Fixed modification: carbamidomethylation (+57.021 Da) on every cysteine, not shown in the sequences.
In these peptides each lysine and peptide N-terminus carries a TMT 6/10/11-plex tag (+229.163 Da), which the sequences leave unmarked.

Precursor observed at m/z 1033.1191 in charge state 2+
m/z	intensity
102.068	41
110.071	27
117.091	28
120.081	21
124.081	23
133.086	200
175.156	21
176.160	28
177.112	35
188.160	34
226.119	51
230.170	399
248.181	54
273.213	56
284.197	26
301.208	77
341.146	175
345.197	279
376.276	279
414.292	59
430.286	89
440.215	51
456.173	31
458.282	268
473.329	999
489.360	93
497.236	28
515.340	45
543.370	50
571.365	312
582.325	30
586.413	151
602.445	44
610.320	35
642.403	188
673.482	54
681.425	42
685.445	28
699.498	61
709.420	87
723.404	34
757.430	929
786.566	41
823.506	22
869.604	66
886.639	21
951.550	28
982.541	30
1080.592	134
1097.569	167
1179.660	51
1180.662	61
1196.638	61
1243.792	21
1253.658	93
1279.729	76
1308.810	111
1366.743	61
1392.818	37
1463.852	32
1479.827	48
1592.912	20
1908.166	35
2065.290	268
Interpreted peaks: 376.276 y1 +K, 473.329 y2 +P, 586.413 y3 +L, 699.498 y4 +L, 869.604 y6 +GL, 1308.810 y10, 345.197 b1 +D, 458.282 b2 +L, 571.365 b3 +L, 642.403 b4 +A, 757.430 b5 +D, 982.541 b7 +PQ, 1097.569 b8 +D, 1196.638 b9 +V, 1253.658 b10 +G, 1366.743 b11 +L, 1479.827 b12 +L, 1592.912 b13 +L, 430.286 a2, 543.370 a3, 226.119 internal PQ, 284.197 internal GLL, 341.146 internal DPQ, 440.215 internal PQDV, 456.173 internal DPQD, 497.236 internal PQDVG, 610.320 internal PQDVGL, 230.170 cleaved tag
Rank 1: DLLADPQDVGLLLPK
Posterior probability: 99%
Not ruled out: n/a
Mods: only the fixed ones
Explained intensity: 72%
Species: Homo sapiens
Residues whose order the peaks leave open: P6-Q7

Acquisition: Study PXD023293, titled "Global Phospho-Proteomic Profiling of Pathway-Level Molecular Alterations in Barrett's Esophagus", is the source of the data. This one is from Homo sapiens. Experimental condition: material: esophageal biopsy; multiplexed: Barrett's esophagus, paired adjacent normal and non-Barrett's control biopsies. Protease used: trypsin. Measurements were performed with Q Exactive HF-X as the instrument. Charge deconvolution was applied to those fragments whose charge was readable.